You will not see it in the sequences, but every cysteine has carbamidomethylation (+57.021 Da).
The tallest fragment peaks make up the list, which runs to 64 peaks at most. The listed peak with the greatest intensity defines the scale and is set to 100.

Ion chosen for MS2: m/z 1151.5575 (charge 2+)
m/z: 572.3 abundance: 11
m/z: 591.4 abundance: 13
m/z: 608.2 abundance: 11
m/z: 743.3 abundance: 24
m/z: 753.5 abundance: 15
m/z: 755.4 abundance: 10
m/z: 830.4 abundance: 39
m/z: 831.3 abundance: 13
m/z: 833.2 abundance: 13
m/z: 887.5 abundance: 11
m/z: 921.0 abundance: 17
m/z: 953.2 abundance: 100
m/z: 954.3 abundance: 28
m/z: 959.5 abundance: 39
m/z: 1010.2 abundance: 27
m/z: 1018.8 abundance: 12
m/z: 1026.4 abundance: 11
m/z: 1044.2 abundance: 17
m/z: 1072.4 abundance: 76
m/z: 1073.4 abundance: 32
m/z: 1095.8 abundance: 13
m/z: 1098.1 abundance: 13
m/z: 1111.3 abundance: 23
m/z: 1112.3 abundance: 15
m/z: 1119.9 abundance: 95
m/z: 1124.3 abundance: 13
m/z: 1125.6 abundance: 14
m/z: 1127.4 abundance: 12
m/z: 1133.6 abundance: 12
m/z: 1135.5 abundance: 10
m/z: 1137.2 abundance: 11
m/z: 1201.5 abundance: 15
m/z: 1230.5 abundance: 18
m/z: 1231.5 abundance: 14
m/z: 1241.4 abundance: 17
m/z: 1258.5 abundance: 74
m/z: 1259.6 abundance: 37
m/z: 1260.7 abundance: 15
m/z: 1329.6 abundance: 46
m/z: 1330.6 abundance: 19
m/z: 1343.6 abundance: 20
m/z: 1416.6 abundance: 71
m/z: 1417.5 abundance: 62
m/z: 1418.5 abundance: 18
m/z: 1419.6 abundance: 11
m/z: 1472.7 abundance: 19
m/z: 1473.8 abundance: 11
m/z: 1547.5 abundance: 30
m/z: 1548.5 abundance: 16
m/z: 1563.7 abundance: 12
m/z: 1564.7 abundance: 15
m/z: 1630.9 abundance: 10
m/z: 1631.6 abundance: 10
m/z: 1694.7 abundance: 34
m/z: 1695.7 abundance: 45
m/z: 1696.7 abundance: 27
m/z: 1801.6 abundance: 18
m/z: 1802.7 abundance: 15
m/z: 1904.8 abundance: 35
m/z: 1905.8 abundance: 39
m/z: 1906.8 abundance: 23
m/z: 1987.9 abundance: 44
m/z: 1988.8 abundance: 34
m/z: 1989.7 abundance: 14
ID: LGINPIM[Oxidation]MSAGELESGNAGEPAK
Confidence: leaning
Alternatives: LGINPIMM[Oxidation]SAGELESGNAGEPAK, doubtful
Localization is not certain.
Measured neutral mass: 2301.100 Da
Identified fragments (top candidate): 572.3: y6; 743.3: y8; 830.4: y9; 959.5: y10; 1072.4: y11; 1201.5: y12; 1258.5: y13; 1329.6: y14; 1416.6: y15; 1547.5: y16; 1694.7: y17; 1904.8: y19; 953.2: y19^2; 1010.2: y20^2; 608.2: b6; 755.4: b7; 1230.5: b12; 1343.6: b13; 1472.7: b14; 1801.6: b18; 1987.9: b20; 591.4: b6-17; 1026.4: b10-18; 831.3: y9 isotope; 1073.4: y11 isotope; 1231.5: b12 isotope; 1259.6: y13 isotope; 1330.6: y14 isotope; 1417.5: y15 isotope; 1473.8: b14 isotope; 1548.5: y16 isotope; 1695.7: y17 isotope; 1802.7: b18 isotope; 1905.8: y19 isotope; 1988.8: b20 isotope

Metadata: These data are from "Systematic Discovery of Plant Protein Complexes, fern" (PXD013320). Species: Ceratopteris richardii. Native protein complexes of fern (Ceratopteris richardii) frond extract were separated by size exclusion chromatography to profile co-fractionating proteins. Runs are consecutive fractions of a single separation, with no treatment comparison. Sample details: run type: fraction series; material: frond extract; extract: native extract, size exclusion chromatography. Digested with trypsin. Spectra were acquired on Orbitrap Fusion. Fragments were measured at unit resolution, so match them within 0.5 m/z.